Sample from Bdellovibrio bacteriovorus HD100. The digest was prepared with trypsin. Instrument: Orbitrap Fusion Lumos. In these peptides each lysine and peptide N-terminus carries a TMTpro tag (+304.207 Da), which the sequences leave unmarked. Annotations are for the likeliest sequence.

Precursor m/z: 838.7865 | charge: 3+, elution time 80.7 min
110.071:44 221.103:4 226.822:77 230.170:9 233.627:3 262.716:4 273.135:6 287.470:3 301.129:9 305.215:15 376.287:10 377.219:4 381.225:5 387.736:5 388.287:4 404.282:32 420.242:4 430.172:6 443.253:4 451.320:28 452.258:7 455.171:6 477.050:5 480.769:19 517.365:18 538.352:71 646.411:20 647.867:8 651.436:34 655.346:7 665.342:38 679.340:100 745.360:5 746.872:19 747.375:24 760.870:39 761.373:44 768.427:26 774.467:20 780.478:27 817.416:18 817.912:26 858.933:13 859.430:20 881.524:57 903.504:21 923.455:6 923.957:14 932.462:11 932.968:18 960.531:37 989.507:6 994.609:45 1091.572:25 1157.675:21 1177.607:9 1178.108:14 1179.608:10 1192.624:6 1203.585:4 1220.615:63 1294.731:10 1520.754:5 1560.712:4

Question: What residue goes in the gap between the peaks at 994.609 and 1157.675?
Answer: It works out to 163.066, which fits tyrosine (Y) (residue mass 163.063).

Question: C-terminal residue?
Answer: Lysine, symbol K.

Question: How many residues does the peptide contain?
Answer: The peptide has 16 residues.

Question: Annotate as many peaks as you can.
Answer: y1 451.32, y2 538.35, y3 651.44, y4 780.48, y5 881.52, y6 994.61, y7 1157.68, y8 1294.73, y8++ 647.87, b1 404.28, b2 517.37, b3 646.41, b4 774.47, b5 903.50, b6 960.53, b7 1091.57, b8 1220.62, b9++ 679.34, b10++ 760.87, b11++ 817.42, b13++ 932.46, b8-NH3 1203.59, b12-H2O++ 858.93, b12-NH3++ 859.43, b13-H2O++ 923.46, a1 376.29, a8 1192.62, HY-CO internal 273.14, HY internal 301.13, EHY internal 430.17, GMEH internal 455.17, immonium H 110.07, intact tag 305.22, b10++ iso1 761.37, b11++ iso1 817.91, b13++ iso1 932.97

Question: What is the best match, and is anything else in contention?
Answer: VLEQEGMEHYLTEISK, confident, 99%

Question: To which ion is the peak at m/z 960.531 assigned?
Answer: What appears at m/z 960.531 is b6, namely the first 6 residues (VLEQEG), charge 1+.

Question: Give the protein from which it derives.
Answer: KAP NTPase domain-containing protein (Bd0194, Q6MR98), residues 366 to 381.

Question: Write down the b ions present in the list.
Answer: b1, b2, b3, b4, b5, b6, b7, b8, b9, b10, b11 and b13.

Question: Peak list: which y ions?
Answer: y1, y2, y3, y4, y5, y6, y7 and y8.